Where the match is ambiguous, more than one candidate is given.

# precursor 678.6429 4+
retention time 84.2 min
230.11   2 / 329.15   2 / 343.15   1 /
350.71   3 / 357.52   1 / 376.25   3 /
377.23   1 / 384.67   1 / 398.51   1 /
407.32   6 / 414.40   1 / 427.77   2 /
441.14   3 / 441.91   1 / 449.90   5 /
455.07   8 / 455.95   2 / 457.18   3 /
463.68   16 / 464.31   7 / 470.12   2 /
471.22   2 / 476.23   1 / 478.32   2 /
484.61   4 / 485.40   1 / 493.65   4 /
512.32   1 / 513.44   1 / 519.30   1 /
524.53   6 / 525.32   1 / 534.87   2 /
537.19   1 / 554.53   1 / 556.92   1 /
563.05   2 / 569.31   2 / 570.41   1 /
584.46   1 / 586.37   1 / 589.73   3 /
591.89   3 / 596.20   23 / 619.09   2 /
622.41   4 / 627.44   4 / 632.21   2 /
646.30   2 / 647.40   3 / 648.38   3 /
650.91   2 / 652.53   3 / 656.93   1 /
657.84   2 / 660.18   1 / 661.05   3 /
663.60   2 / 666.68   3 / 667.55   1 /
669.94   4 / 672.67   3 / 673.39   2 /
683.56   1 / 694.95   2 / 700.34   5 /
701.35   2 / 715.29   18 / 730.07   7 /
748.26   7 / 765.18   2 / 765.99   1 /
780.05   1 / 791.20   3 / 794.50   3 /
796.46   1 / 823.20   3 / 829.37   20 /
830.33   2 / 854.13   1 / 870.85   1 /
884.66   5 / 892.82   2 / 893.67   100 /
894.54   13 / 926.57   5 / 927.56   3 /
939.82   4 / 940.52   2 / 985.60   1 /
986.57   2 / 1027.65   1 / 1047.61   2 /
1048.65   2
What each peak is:
376.25,y1
463.68,b6^2+
596.20,y14^3+
715.29,y15^3+
730.07,y11^2+
794.50,y12^2+
829.37,y18^3+
893.67,y14^2+
926.57,b6
927.56,b6 iso1
Sequence: IINEVK(+229.16)PTEIYNLGAQSHVK(+229.16)
Confidence: confident, 99%
Error: +0.1 ppm; Bonds covered: 6 of 19; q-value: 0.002; Source protein: GDP-mannose 4,6 dehydratase (GMDS, O60547); Species: Homo sapiens; Neutral mass: 2710.542 Da

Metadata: Sample: Homo sapiens. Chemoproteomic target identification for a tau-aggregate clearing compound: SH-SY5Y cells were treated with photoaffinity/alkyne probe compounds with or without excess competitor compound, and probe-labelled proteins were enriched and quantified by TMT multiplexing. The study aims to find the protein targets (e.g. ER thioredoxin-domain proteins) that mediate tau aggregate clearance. Conditions of this sample: strain: SH-SY5Y; material: cell lysate; extract: streptavidin enrichment of probe-labelled proteins. Protein cleavage by trypsin. Instrument used: Orbitrap Fusion Lumos. Fragmentation used: CID. MS2 resolution: low (0.5 m/z tolerance).